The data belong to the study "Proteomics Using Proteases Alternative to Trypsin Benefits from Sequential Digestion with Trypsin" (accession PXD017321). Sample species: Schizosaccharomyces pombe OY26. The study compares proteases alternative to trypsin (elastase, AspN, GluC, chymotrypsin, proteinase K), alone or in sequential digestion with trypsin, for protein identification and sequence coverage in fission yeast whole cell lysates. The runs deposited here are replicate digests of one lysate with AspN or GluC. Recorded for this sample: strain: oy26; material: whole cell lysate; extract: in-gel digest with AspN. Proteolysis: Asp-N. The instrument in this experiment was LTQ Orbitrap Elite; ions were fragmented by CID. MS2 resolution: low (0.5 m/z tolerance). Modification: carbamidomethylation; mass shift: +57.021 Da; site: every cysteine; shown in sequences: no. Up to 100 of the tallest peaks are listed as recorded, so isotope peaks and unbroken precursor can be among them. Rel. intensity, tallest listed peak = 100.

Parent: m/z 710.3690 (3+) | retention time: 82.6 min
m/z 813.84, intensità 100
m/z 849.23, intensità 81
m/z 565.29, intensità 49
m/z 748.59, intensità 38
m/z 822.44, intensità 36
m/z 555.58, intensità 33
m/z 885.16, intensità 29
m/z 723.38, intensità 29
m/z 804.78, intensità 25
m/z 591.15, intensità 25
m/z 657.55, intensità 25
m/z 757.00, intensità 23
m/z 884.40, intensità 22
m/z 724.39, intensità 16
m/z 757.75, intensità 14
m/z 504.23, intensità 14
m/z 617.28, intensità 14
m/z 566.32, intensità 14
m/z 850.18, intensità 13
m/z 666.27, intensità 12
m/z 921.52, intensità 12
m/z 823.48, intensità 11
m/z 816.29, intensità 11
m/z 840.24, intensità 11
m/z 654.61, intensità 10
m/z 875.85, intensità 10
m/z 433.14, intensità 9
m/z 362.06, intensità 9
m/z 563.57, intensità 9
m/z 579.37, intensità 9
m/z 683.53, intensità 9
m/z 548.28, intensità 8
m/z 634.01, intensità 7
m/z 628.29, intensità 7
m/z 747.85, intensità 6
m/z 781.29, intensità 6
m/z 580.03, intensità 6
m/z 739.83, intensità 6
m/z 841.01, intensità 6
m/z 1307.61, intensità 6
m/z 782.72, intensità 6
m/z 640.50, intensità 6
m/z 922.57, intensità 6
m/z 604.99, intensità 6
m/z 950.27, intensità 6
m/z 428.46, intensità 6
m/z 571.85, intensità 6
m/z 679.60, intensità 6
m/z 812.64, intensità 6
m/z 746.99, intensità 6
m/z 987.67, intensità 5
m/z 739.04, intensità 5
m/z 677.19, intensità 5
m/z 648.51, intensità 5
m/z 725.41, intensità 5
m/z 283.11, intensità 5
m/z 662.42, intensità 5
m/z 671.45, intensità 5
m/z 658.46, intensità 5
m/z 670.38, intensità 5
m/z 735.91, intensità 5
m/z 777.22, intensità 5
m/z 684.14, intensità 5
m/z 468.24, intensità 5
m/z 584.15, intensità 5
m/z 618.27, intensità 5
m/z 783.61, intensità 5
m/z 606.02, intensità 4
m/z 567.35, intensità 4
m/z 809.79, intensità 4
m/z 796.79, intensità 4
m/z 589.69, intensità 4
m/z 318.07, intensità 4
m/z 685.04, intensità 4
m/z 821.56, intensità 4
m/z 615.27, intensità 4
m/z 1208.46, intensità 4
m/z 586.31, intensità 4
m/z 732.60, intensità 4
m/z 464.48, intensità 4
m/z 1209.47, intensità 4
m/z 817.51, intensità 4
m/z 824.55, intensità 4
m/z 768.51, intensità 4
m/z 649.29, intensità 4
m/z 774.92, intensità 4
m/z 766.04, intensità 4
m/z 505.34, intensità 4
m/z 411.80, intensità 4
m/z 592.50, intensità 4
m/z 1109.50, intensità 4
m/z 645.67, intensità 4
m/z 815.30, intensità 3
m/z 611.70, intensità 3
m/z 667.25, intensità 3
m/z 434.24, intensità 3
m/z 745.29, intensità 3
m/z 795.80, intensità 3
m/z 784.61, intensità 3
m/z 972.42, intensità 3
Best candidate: DDMAALQAGVHVVVGTPGRVH
Match confidence: 99%
Mods: none
Molecular formula: C91H149N29O28S
Calculated mass: 2128.0848 Da
Error: +0.2 ppm
Share of listed intensity explained: 56%
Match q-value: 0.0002
Species: Schizosaccharomyces pombe
Measured neutral mass: 2128.085 Da
Stretches of unproven order: D1-M3, G9-V10, G18-H21
Annotation:
468.24,y4
565.29,y5
666.27,y6
723.38,y7
822.44,y8
921.52,y9
579.37,y11 2+
657.55,y13 2+
757.00,y15 2+
813.84,y16 2+
849.23,y17 2+
884.40,y18 2+
362.06,b3
433.14,b4
504.23,b5
617.28,b6
745.29,b7
816.29,b8
972.42,b10
1109.50,b11
555.58,b11 2+
1307.61,b13
654.61,b13 2+
548.28,y5-NH3
434.24,b4 iso1
505.34,b5 iso1
566.32,y5 iso1
618.27,b6 iso1
667.25,y6 iso1
724.39,y7 iso1
823.48,y8 iso1
922.57,y9 iso1